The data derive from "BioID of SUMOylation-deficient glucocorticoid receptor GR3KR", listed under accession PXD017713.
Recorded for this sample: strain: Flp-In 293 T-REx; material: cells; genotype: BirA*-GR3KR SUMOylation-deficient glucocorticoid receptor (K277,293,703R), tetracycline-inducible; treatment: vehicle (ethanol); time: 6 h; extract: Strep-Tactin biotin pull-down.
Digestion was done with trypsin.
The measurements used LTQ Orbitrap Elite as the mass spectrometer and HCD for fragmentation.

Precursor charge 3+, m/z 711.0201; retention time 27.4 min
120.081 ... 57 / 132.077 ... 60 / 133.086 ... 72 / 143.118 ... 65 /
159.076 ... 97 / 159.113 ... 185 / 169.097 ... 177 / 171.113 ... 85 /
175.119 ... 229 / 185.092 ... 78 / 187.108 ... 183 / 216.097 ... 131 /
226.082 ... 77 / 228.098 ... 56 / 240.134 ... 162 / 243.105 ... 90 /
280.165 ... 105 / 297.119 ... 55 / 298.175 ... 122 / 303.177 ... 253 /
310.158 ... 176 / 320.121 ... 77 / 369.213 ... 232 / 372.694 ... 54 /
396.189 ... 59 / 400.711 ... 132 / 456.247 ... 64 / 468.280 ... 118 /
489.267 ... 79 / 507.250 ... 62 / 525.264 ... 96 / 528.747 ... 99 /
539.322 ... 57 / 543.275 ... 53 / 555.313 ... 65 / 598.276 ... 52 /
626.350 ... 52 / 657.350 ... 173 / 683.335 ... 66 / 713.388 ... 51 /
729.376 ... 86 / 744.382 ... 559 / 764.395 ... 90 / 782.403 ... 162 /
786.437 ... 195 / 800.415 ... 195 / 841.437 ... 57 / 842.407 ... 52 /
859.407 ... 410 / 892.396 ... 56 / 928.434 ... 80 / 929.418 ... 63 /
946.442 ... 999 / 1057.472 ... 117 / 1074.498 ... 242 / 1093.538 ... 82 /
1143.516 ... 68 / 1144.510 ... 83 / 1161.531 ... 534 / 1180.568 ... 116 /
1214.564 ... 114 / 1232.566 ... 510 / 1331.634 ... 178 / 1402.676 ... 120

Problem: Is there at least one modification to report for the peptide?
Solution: The answer is yes: biotinylation on K17.

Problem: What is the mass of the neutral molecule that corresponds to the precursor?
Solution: With 1.00728 as the proton mass, (m/z − 1.00728) × 3 = 2130.038 Da.

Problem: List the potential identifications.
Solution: VSASSPSLAVASQSDSK[+226.0776]QR, probability 0.90

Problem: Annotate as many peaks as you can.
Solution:
946.44	y6
744.38	y4
1161.53	y8
1232.57	y9
859.41	y5
303.18	y2
1074.50	y7
369.21	internal PSLA
175.12	y1
800.42	b9
159.11	a2
187.11	b2
1331.63	y10
169.10	b2-H2O
657.35	y3
782.40	b9-H2O
240.13	b3-H2O
216.10	internal SQ
298.18	internal PSL
1402.68	y11
468.28	internal PSLAV
1057.47	y7-NH3
1214.56	y9-H2O
280.17	internal PSL-H2O
528.75	y7-H2O 2+
159.08	internal SA
729.38	b8
171.11	internal AV
1144.51	y8-NH3
928.43	y6-H2O
185.09	internal SP
1143.52	y8-H2O
143.12	internal AV-CO
929.42	y6-NH3
539.32	internal PSLAVA
372.69	y4 2+

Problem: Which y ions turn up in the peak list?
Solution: y1, y2, y3, y4, y5, y6, y7, y8, y9, y10 and y11.